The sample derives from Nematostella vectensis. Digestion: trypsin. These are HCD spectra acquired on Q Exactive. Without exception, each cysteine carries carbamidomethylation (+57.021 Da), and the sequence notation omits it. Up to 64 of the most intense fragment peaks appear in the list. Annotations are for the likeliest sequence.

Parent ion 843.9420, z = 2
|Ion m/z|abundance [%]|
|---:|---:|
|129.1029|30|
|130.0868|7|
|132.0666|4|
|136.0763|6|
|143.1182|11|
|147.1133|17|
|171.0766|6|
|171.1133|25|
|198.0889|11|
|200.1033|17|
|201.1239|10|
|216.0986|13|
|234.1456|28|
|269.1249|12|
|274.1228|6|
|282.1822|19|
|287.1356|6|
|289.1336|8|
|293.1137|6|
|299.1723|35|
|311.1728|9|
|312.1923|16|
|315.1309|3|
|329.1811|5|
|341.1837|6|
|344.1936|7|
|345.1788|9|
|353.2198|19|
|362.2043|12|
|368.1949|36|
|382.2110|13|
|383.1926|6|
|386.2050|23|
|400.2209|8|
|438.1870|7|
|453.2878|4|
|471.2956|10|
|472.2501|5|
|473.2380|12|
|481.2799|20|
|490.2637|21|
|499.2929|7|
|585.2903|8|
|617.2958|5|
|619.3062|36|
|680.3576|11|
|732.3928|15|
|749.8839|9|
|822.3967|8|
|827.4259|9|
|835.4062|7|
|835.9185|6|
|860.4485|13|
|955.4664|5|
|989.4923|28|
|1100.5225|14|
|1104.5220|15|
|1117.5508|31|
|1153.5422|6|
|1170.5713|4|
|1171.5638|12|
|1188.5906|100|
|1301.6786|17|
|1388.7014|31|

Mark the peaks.
y1+ +K (147.1133); y2+ +S (234.1456); y3+ +Q (362.2043); y4+ +Q (490.2637); y5+ +E (619.3062); y6+ +I (732.3928); y7+ +Q (860.4485); y8+ +E (989.4923); y9+ +Q (1117.5508); y10+ +A (1188.5906); y11+ +I (1301.6786); y12+ +S (1388.7014); b2+ +VA (171.1133); b3+ +Q (299.1723); b4+ +S (386.2050); b5+ +I (499.2929); b8+ +AQE (827.4259); y1-H2O+ (129.1029); y1-NH3+ (130.0868); y3-H2O+ (344.1936); y3-NH3+ (345.1788); y4-H2O+ (472.2501); y4-NH3+ (473.2380); y9-NH3+ (1100.5225); y10-H2O+ (1170.5713); y10-NH3+ (1171.5638); y13-H2O++ (749.8839); b4-H2O+ (368.1949); b5-H2O+ (481.2799); a2+ (143.1182); a5+ (471.2956); int. QS-H2O (198.0889); int. AQ (200.1033); int. SI (201.1239); int. QS (216.0986); int. AQS-H2O (269.1249); int. AQS (287.1356); int. QSI-H2O (311.1728); int. QSI (329.1811); int. AQSI (400.2209)

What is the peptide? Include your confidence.
VAQSIAQEQIEQQSK
ID confidence: 99%

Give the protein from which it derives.
Uncharacterized protein (NEMVEDRAFT_v1g243880, A7SA31), residues 185 to 199.

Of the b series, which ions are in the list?
b2, b3, b4, b5 and b8.